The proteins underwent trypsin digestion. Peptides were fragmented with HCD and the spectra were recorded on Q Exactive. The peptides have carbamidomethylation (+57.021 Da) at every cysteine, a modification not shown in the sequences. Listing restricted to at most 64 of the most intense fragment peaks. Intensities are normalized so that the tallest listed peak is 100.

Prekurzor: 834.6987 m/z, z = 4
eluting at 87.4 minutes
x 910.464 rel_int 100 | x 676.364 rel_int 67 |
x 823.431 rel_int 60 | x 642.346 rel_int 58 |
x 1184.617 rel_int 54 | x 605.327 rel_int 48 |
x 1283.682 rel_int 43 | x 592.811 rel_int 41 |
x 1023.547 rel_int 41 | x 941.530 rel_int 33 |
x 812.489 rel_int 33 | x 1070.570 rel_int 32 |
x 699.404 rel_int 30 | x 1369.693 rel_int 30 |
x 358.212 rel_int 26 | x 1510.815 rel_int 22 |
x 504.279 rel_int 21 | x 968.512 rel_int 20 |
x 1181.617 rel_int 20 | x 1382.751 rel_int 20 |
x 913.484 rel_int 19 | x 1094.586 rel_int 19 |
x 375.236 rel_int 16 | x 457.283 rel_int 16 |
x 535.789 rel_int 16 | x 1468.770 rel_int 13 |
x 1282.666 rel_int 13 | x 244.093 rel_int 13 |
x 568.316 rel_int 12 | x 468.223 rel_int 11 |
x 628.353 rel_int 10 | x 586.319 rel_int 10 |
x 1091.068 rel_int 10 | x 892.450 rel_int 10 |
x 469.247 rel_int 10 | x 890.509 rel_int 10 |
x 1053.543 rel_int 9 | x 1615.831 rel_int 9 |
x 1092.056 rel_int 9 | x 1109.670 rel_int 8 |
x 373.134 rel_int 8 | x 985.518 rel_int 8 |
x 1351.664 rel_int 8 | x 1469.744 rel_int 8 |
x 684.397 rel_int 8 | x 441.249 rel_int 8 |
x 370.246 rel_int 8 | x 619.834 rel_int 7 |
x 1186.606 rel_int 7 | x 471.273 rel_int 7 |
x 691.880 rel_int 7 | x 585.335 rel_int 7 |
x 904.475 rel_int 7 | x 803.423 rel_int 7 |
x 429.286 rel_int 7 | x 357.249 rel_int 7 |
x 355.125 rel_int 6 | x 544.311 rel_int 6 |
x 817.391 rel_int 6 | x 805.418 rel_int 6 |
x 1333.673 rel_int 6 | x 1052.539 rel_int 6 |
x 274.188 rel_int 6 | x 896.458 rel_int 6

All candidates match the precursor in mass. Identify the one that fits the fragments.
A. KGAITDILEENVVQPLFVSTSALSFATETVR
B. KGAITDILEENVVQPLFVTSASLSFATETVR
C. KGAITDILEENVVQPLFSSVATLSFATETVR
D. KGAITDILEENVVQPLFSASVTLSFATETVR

A fits best.

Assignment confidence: firm
Identified fragments:
mz,ion
244.093,int EN
274.188,y2+
355.125,int EEN-H2O
358.212,y3-NH3+
370.246,b4+
373.134,int EEN
375.236,y3+
441.249,int NVVQ
457.283,int PLFV
471.273,b9++
504.279,y4+
535.789,b10++
544.311,int PLFVS
586.319,b6+
592.811,b11++
605.327,y5+
642.346,b12++
676.364,y6+
691.880,b13++
699.404,b7+
805.418,y7-H2O+
812.489,b8+
823.431,y7+
892.450,y8-H2O+
904.475,y17-H2O++
910.464,y8+
913.484,y17++
941.530,b9+
968.512,y18-H2O++
1023.547,y9+
1053.543,b10-NH3+
1070.570,b10+
1094.586,y10+
1181.617,y11+
1184.617,b11+
1282.666,y12+
1283.682,b12+
1369.693,y13+
1382.751,b13+
1468.770,y14+
1510.815,b14+
1615.831,y15+